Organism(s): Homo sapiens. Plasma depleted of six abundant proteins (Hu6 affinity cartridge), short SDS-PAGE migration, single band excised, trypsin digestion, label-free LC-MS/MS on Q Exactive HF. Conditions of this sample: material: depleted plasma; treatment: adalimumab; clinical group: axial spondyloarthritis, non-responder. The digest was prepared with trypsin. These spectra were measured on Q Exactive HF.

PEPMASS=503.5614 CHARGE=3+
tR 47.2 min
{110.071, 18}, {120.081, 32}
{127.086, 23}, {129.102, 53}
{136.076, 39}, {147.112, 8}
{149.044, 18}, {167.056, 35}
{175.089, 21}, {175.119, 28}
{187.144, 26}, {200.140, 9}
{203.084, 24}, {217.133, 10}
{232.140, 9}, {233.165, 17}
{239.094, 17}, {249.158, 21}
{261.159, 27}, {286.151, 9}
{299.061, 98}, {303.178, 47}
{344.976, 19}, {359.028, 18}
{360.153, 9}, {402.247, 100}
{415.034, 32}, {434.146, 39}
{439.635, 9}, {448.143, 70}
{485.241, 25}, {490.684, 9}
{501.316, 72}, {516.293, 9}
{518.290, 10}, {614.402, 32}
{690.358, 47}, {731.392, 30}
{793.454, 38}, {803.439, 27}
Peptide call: QYYEGSEIVVAGR with a calcium ion in place of two protons (+37.947 Da); the site is not settled, probability 90%
Protein match: Inter-alpha-trypsin inhibitor heavy chain H1 (ITIH1, P19827)
Organism: Homo sapiens
Observed mass: 1507.662 Da
Matched peaks: y4 at 402.247 | y5 at 501.316 | y3 at 303.178 | imm Y at 136.076 | y6 at 614.402 | y1 at 175.119 | y3-NH3 at 286.151 | y2 at 232.140